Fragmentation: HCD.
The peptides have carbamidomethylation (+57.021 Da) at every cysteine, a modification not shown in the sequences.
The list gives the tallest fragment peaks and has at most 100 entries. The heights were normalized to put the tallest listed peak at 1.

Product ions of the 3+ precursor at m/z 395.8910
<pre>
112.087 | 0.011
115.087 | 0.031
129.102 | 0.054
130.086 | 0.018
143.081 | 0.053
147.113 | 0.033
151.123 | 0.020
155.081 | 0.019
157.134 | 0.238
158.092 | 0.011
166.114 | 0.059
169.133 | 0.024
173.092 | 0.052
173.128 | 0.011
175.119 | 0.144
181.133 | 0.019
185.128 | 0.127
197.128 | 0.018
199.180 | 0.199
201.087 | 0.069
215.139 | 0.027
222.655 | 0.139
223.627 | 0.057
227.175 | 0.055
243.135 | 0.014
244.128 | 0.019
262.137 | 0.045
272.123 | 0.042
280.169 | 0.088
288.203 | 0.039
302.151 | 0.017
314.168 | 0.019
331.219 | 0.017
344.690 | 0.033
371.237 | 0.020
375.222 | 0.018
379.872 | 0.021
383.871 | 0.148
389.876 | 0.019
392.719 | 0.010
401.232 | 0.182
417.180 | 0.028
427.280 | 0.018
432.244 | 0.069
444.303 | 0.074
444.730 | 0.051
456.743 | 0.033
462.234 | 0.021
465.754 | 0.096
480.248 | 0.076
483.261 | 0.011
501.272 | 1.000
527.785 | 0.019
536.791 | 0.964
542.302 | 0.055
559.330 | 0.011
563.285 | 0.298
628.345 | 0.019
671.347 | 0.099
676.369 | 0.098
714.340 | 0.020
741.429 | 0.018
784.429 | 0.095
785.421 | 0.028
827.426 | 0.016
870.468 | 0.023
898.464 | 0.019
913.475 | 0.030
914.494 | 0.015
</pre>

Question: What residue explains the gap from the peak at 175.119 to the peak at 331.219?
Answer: The peaks are 156.100 apart, matching arginine (R) with residue mass 156.101.

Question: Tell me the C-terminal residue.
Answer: Arginine [R].

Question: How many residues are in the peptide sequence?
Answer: It contains 10 residues.

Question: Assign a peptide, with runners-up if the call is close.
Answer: LAAEIEN[Deamidated]LRR (prob. 0.99)

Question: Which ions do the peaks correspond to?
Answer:
175.119  y1
331.219  y2
166.114  y2++
444.303  y3
222.655  y3++
559.330  y4
280.169  y4++
344.690  y5++
401.232  y6++
465.754  y7++
501.272  y8++
536.791  y9++
185.128  b2
158.092  y1-NH3
427.280  y3-NH3
542.302  y4-NH3
671.347  y5-NH3
784.429  y6-NH3
392.719  y6-NH3++
913.475  y7-NH3
456.743  y7-H2O++
527.785  y9-H2O++
157.134  a2
115.087  internal AA-CO
143.081  internal AA
173.092  internal AE-CO
201.087  internal AE
215.139  internal EI-CO
243.135  internal EI
272.123  internal AAE
314.168  internal AEI
112.087  R-NH3 immonium

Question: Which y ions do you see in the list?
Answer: y1, y2, y3, y4, y5, y6, y7, y8 and y9.

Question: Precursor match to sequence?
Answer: Using the theoretical m/z of 395.8911, one obtains an error of -0.1 ppm.

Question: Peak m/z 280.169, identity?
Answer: The peak at m/z 280.169 belongs to y4++, i.e. the last 4 residues (NLRR), charge 2+.

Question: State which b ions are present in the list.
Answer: b2.